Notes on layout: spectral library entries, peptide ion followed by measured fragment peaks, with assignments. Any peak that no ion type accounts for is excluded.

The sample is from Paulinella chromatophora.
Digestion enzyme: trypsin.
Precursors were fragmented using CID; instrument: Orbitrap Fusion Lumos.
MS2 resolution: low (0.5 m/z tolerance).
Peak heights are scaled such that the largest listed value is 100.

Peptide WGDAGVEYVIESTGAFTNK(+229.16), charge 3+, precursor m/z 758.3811
  376.3|43 = y1
  473.3|22 = y2-NH3
  490.3|66 = y2
  491.3|17 = y2 M+1
  574.3|16 = y3-NH3
  586.2|29 = b6
  591.4|100 = y3
  648.8|16 = y10(2+)
  695.4|19 = b13-H2O(2+)
  723.8|21 = b14-H2O(2+)
  738.5|45 = y4
  739.4|14 = y4 M+1
  768.4|30 = b15(2+)
  835.6|16 = y13-H2O(2+)
  842.1|44 = b16(2+)
  844.5|14 = y13(2+)
  878.3|18 = b8
  913.6|14 = y15-H2O(2+)
  977.5|42 = b9
  978.5|20 = b9 M+1
  1090.6|24 = b10
Reliability: 99%